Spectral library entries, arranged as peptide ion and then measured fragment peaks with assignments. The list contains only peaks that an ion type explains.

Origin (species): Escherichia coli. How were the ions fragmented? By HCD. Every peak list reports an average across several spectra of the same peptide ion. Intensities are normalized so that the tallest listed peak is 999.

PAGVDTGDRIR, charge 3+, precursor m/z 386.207
86.097 999 imm. L/I
101.071 48 internal AG-28
112.087 45 imm. R-17
129.066 39 internal AG
129.102 572 internal GV-28
141.102 318 a(2)
157.097 58 internal GV
169.097 114 b(2)
175.119 180 y(1)
222.656 131 y(3)^2+
226.118 51 b(3)
288.202 45 y(2)
308.679 36 y(5)^2+
359.204 531 y(6)^2+
416.716 70 y(7)^2+
444.303 45 y(3)
466.250 32 y(8)^2+
494.762 461 y(9)^2+
530.281 778 y(10)^2+
599.325 48 y(5)-17
700.371 43 y(6)-17
815.400 92 y(7)-17
Probability: 0.99

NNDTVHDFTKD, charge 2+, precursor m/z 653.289
110.071 999 imm. H
120.081 173 imm. F
134.044 97 y(1)
212.067 680 b(2)-17
212.139 170 internal TK-18
217.081 108 internal DT
229.094 588 b(2)
230.149 530 internal TK
253.093 613 internal HD
262.139 837 y(2)
327.094 186 b(3)-17
344.119 207 b(3)
352.163 183 internal VHD
363.185 142 y(3)
381.674 131 y(6)^2+
400.159 217 internal HDF
427.157 267 b(4)-18
428.143 126 b(4)-17
445.166 200 b(4)
501.208 179 internal HDFT
510.254 282 y(4)
526.227 139 b(5)-18
596.268 269 y(10)^2+
625.282 296 y(5)
644.776 334 prec-17^2+
664.265 104 b(6)-17
681.296 101 b(6)
762.345 708 y(6)
796.322 261 b(7)
861.411 154 y(7)
926.359 184 b(8)-17
943.390 343 b(8)
944.434 136 y(8)-18
962.452 278 y(8)
1026.422 124 b(9)-18
1027.418 318 b(9)-17
1044.430 244 b(9)
1077.482 380 y(9)
Probability: 0.99